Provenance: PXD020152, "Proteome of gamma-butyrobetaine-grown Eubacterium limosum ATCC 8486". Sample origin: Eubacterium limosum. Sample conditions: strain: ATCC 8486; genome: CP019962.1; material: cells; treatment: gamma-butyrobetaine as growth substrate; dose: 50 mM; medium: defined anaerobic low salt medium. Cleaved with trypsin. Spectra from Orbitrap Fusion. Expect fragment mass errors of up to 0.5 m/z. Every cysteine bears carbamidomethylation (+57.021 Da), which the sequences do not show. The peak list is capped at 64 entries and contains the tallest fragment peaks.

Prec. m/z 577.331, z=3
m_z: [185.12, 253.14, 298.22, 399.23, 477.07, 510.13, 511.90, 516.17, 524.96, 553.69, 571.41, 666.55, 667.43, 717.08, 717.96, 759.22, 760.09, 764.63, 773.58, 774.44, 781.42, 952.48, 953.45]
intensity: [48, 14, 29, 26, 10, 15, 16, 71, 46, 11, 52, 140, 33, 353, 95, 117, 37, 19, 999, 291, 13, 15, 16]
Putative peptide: ALITPADFKDDAIIVK, probability 0.90
Molecular formula: C80H132N18O24; Calculated mass: 1728.9662 Da; Explained intensity: 69%; Cleavages seen: 4 of 15; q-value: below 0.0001; Protein: Tyrosine--tRNA ligase (tyrS, A0ABT5USK4); Taxon: Eubacterium limosum; Observed mass: 1728.971 Da
Assignments: {"b2": 185.12, "b3": 298.22, "b4": 399.23, "y9 2+": 524.96, "parent-H2O 3+": 571.41, "y12 2+": 666.55, "y13 2+": 717.08, "y7 or y14 2+": 773.58}